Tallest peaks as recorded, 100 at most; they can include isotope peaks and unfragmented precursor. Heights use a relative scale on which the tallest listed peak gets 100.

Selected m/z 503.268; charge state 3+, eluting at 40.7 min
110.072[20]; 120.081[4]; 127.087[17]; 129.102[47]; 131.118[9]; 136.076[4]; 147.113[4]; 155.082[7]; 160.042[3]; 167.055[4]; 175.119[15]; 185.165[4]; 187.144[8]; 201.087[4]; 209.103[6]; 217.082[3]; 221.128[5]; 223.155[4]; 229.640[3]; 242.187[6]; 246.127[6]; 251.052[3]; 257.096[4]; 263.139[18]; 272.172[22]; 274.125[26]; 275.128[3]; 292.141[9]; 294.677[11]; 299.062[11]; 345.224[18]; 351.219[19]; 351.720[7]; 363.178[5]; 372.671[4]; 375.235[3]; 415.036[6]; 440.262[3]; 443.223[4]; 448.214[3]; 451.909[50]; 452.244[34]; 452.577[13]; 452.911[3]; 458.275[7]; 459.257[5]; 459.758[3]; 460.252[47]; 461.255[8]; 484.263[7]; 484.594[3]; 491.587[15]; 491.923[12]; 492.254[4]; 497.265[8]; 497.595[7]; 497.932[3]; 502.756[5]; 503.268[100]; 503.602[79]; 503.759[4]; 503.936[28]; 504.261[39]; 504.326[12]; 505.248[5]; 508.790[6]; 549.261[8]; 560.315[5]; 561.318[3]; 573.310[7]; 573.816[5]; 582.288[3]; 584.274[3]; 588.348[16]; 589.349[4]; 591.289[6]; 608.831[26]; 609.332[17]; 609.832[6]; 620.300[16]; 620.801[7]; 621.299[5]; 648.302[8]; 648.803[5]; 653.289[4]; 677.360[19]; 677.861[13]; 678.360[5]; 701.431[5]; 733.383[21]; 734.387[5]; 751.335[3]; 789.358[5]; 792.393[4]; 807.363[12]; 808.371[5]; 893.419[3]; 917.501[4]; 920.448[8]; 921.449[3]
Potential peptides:
1) GPHAEVSELKN[Deamidated]GLR (0.99)
Calculated mass: 1506.7791 Da; Backbone bonds with an ion: 11 of 13; From protein: Ucr-1 (WBGene00111182, A0A2A6CQV5); Protein's organism: Pristionchus pacificus; Residues the ladder does not order: S7-E8, G12-L13
Identified fragments:
immonium H	110.072
a2	127.087
b2	155.082
y1	175.119
internal AE	201.087
internal HA	209.103
internal SE	217.082
internal LK	242.187
b3	292.141
y5++	294.677
y3	345.224
y6++	351.219
y6++ isotope	351.720
b4	363.178
y4-NH3	443.223
y12+++	451.909
y12+++ isotope	452.244
y12+++ 2nd isotope	452.577
y12+++ 3rd isotope	452.911
y8++	459.257
y8++ isotope	459.758
y4	460.252
y4 isotope	461.255
y13+++	484.263
y13+++ isotope	484.594
precursor-H2O+++	497.265
precursor-H2O+++ isotope	497.595
precursor-H2O+++ 2nd isotope	497.932
precursor+++	503.268
precursor+++ isotope	503.602
precursor+++ 2nd isotope	503.936
y9++	508.790
y10++	573.310
y10++ isotope	573.816
b11++	582.288
y5	588.348
y5 isotope	589.349
b6	591.289
y11++	608.831
y11++ isotope	609.332
y11++ 2nd isotope	609.832
internal PHAEVS	621.299
y12++	677.360
y12++ isotope	677.861
y12++ 2nd isotope	678.360
y6	701.431
b8-H2O	789.358
b8	807.363
b8 isotope	808.371
y8	917.501
b9	920.448
b9 isotope	921.449

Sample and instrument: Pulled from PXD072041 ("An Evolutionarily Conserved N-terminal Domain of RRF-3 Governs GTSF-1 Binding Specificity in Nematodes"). Species listed for the study: Caenorhabditis briggsae and Pristionchus pacificus. Sample conditions: material: whole animals (gravid adults); genotype: wild type; treatment: IgG control (rabbit IgG); time: adult; extract: immunoprecipitation. Digestion: trypsin. The spectra come from Q Exactive Plus, and fragmentation was by HCD.